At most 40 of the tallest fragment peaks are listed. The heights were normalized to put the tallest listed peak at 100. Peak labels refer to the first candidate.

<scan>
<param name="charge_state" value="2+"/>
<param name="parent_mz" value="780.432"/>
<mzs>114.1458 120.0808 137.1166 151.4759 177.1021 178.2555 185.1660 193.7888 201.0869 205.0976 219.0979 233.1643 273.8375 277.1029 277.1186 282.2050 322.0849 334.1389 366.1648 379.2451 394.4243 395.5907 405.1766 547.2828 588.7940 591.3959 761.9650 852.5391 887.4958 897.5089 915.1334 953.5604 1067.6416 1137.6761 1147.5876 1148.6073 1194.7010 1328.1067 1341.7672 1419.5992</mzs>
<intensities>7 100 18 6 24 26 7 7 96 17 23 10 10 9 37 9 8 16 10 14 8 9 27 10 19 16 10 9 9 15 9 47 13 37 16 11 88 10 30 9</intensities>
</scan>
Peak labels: y2 +EA (219.10), y3 +F (366.16), b3 +LK[Label:13C(6)15N(2)]E (379.25), b5 +IV (591.40), b8 +TNF (953.56), b10 +LA (1137.68), b11 +G (1194.70), b12 +F (1341.77), y2-H2O (201.09), y4-H2O (405.18), internal GF-CO (177.10), internal GF (205.10), internal FE (277.12), internal GFE (334.14), imm(F) (120.08)
Best match: LK[Label:13C(6)15N(2)]EIVTNFLAGFEA
Match probability: 90%
PTMs: a heavy SILAC label on K2
Elemental formula: C67[13C]6H114N14[15N]2O21
Calculated mass: 1558.8486 Da
Explained intensity: 68%
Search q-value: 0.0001
Source protein: ATP synthase F(1) complex subunit alpha, mitochondrial (ATP5F1A, P25705)
Residues: 540-553
Order taken from the database: L1-E3, I4-V5, T6-F8, L9-A10, E13-A14

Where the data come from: This one is from Homo sapiens. Sample details: strain: Jurkat T cells with heavy-labelled Raji B cells; material: PD-1-OST affinity-purified complexes from cell lysate; extract: Strep-Tactin affinity purification. Proteolysis was carried out with trypsin. Data acquired on Orbitrap Fusion Lumos. Fragments with a clear isotope pattern were recalculated as singly charged ions.